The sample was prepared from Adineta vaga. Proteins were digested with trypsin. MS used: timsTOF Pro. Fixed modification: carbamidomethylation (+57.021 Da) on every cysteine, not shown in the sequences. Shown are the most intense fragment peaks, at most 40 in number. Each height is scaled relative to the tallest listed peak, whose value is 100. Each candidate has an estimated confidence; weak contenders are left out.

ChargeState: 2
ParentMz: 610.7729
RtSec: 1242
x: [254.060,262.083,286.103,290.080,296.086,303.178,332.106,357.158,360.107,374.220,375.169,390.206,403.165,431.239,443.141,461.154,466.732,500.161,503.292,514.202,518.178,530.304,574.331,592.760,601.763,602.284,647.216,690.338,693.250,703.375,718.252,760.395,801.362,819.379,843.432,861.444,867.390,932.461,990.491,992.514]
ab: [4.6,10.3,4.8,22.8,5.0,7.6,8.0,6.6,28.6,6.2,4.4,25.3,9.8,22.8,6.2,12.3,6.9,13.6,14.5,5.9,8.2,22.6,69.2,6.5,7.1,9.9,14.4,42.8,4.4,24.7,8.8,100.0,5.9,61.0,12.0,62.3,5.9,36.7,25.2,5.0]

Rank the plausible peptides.
DDETGEALSQR (99%)

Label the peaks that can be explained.
y2 = 303.178, a3 = 332.106, b3 = 360.107, y3 = 390.206, b4-H2O = 443.141, b4 = 461.154, b5-H2O = 500.161, y4 = 503.292, b5 = 518.178, y5 = 574.331, precursor-H2O²⁺ = 601.763, b6 = 647.216, y6 = 703.375, b7 = 718.252, y7 = 760.395, y8-H2O = 843.432, y8 = 861.444, y9 = 990.491

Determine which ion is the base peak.
m/z 760.395 is due to y7, that is, the last 7 residues (GEALSQR), charge 1+.

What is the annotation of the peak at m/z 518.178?
Identity of m/z 518.178: b5 - the first 5 residues (DDETG), charge 1+.